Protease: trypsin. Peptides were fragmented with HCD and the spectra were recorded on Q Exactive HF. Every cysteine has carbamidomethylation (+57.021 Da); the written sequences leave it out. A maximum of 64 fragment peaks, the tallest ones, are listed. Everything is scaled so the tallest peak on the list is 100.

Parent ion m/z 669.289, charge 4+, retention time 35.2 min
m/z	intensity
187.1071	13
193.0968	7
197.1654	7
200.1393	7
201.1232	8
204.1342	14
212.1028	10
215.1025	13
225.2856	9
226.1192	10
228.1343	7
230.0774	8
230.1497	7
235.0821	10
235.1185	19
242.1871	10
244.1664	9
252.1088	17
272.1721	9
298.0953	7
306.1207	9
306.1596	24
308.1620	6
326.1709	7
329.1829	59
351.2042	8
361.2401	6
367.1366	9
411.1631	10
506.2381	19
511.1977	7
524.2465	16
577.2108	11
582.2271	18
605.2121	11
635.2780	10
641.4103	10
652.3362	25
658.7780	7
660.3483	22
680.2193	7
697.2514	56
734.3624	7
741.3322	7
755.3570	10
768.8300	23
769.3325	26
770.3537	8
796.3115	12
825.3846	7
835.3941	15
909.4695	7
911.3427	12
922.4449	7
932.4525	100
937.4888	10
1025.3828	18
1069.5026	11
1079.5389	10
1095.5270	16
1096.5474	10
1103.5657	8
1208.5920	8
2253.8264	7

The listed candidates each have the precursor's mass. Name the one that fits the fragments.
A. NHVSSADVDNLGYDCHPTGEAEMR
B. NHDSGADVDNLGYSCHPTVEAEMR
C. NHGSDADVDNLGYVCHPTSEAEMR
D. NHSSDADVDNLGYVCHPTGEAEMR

B fits best. Matched fragment ions of the b and y series: 4 for A, 18 for B, 13 for C and 4 for D.

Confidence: 0.99
Annotation:
y2: 306.1596
y4: 506.2381
y5: 635.2780
y6: 734.3624
y7: 835.3941
y8: 932.4525
y9: 1069.5026
y11 2+: 658.7780
y13 2+: 768.8300
y14 2+: 825.3846
b2: 252.1088
b3: 367.1366
b5: 511.1977
b6: 582.2271
b7: 697.2514
b8: 796.3115
b9: 911.3427
b10: 1025.3828
b2-NH3: 235.0821
b7-NH3: 680.2193
internal DV-CO: 187.1071
internal NL-CO: 200.1393
internal TV: 201.1232
internal DV: 215.1025
internal NL: 228.1343
internal DN: 230.0774
internal HP: 235.1185
internal CH: 298.0953
y13 2+ isotope: 769.3325